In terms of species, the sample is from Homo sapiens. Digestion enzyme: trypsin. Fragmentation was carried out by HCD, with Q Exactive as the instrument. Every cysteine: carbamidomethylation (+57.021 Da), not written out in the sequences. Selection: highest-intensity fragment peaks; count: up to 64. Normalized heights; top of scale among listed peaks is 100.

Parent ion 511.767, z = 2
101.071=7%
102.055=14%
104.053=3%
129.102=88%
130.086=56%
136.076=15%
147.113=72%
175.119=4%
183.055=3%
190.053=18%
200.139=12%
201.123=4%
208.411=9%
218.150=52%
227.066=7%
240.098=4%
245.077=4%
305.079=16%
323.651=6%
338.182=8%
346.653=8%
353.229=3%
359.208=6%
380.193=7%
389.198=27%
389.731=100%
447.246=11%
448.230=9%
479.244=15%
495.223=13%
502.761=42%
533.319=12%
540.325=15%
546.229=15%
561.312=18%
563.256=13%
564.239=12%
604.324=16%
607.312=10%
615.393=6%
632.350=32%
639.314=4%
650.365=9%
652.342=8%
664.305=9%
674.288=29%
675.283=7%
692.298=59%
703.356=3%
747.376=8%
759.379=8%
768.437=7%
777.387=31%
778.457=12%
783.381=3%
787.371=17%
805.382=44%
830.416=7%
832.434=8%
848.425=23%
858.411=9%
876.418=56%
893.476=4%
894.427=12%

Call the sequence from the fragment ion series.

Precursor (2+) at m/z 511.767: neutral mass 1021.519 Da.

Beginning at water plus a proton (19.018), read the y ions from the C-terminus:
y1 147.113: +128.095 = K
y2 218.150: +71.037 = A
y(n) 615.393: +397.243 = residues not identified by this step
y(n) 778.457: +163.064 = Y
y(n) 893.476: +115.019 = D
Going from the last y ion to the whole peptide (MH+): 129.05 = E

Stepping through the b ions from the N-terminus, beginning from a proton (1.007):
b2 245.077: +244.070 = a gap that fits D + E, or M(+15.99) + P (order open)
b4 564.239: +319.162 = a gap that fits R + Y (order open)
b5 692.298: +128.059 = Q
b6 805.382: +113.084 = L/I
b7 876.418: +71.036 = A
Remaining mass between the last b ion and MH+ - H2O: 128.10 = K

Joining the ladders at b 564.239 and y 615.393: 156.10 = R

The peptide matched here is EDYRQIAK; its mass is calculated as 1021.519 Da. Note that the steps do not separate L from I.

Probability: 0.99
Fragment matches: 101.071: imm(Q) | 102.055: a1 | 129.102: y1-H2O | 130.086: y1-NH3 | 136.076: imm(Y) | 147.113: y1 | 200.139: y2-H2O | 201.123: y2-NH3 | 218.150: y2 | 227.066: b2-H2O | 245.077: b2 | 346.653: b5^2 | 389.731: y6^2 | 447.246: y7^2 | 448.230: internal-YRQ | 502.761: precursor-H2O^2 | 546.229: b4-H2O | 561.312: internal-YRQI | 563.256: internal-DYRQ | 564.239: b4 | 615.393: y5 | 664.305: a5 | 674.288: b5-H2O | 692.298: b5 | 777.387: a6 | 778.457: y6 | 787.371: b6-H2O | 805.382: b6 | 848.425: a7 | 858.411: b7-H2O | 876.418: b7 | 893.476: y7